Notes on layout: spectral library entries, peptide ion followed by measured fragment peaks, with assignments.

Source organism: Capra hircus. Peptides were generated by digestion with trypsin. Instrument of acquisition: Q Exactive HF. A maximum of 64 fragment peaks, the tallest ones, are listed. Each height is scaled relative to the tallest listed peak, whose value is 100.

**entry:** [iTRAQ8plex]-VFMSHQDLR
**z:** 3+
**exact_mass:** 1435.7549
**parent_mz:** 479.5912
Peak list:
m/z 101.07 (7) <Q immonium>
m/z 102.06 (9)
m/z 104.05 (37) <M immonium>
m/z 110.07 (100) <H immonium>
m/z 136.08 (9)
m/z 139.09 (10)
m/z 141.09 (14)
m/z 143.10 (9)
m/z 145.10 (19)
m/z 147.06 (5)
m/z 147.11 (23)
m/z 149.12 (10)
m/z 153.11 (52)
m/z 156.11 (5)
m/z 157.10 (5)
m/z 158.09 (9) <y1-NH3>
m/z 159.10 (10)
m/z 163.11 (8)
m/z 165.12 (5)
m/z 175.12 (40) <y1>
m/z 183.15 (5)
m/z 196.14 (8)
m/z 197.11 (5)
m/z 197.13 (9)
m/z 201.12 (5)
m/z 201.18 (27)
m/z 203.12 (5)
m/z 203.18 (18)
m/z 205.19 (12)
m/z 219.19 (19)
m/z 221.19 (11)
m/z 223.20 (6)
m/z 225.10 (12) <SH internal>
m/z 266.13 (8) <HQ internal>
m/z 271.18 (10) <y2-NH3>
m/z 288.20 (92) <y2>
m/z 304.22 (7)
m/z 305.21 (24)
m/z 334.68 (6) <y5^2+>
m/z 362.23 (20)
m/z 376.29 (11) <a1>
m/z 381.15 (6) <HQD internal>
m/z 403.23 (8) <y3>
m/z 404.28 (85) <b1>
m/z 405.27 (18)
m/z 406.27 (5)
m/z 419.25 (5)
m/z 420.25 (6)
m/z 433.27 (46)
m/z 451.32 (23)
m/z 489.28 (8)
m/z 508.34 (5)
m/z 514.26 (6) <y4-NH3>
m/z 523.35 (9) <a2>
m/z 531.29 (17) <y4>
m/z 549.30 (8)
m/z 551.34 (34) <b2>
m/z 644.40 (5)
m/z 668.35 (12) <y5>
m/z 682.38 (8) <b3>
m/z 716.41 (7)
m/z 755.38 (17) <y6>
m/z 757.45 (6)
m/z 886.42 (5) <y7>
END
Confidence: 99%

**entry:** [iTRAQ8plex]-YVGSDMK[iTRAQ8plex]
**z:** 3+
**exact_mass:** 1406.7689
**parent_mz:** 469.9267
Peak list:
m/z 104.05 (41) <M immonium>
m/z 110.07 (3)
m/z 127.05 (8) <GS-H2O internal>
m/z 129.10 (7) <VG-CO internal>
m/z 130.09 (4)
m/z 136.08 (24) <Y immonium>
m/z 139.09 (8)
m/z 141.09 (10)
m/z 141.10 (5)
m/z 143.11 (5)
m/z 145.06 (4) <GS internal>
m/z 145.10 (13)
m/z 147.11 (21)
m/z 149.12 (7)
m/z 153.11 (19)
m/z 157.06 (5)
m/z 157.10 (8) <VG internal>
m/z 159.10 (4)
m/z 163.11 (4)
m/z 165.12 (3)
m/z 170.09 (3)
m/z 171.08 (9)
m/z 175.07 (3) <SD-CO internal>
m/z 185.06 (3) <SD-H2O internal>
m/z 188.11 (2)
m/z 201.18 (24)
m/z 203.07 (4) <SD internal>
m/z 203.18 (17)
m/z 205.19 (11)
m/z 213.11 (2)
m/z 215.12 (3)
m/z 219.08 (8)
m/z 219.19 (18)
m/z 221.19 (12)
m/z 223.20 (7)
m/z 233.13 (2)
m/z 234.64 (2)
m/z 235.14 (4)
m/z 242.08 (11) <GSD-H2O internal>
m/z 260.09 (4) <GSD internal>
m/z 291.68 (2) <y2^2+>
m/z 297.12 (1)
m/z 304.23 (7)
m/z 305.21 (22) <whole tag>
m/z 341.15 (2)
m/z 359.16 (2)
m/z 440.28 (27) <a1>
m/z 450.31 (4)
m/z 451.31 (64) <y1>
m/z 467.27 (5)
m/z 468.27 (100) <b1>
m/z 539.35 (6) <a2>
m/z 543.79 (5)
m/z 567.34 (14) <b2>
m/z 582.35 (16) <y2>
m/z 624.36 (10) <b3>
m/z 679.37 (2) <y3-H2O>
m/z 693.38 (2) <b4-H2O>
m/z 697.38 (6) <y3>
m/z 711.39 (2) <b4>
m/z 808.41 (2) <b5-H2O>
m/z 823.43 (2) <y5-H2O>
m/z 826.42 (12) <b5>
m/z 841.43 (3) <y5>
END
Confidence: 99%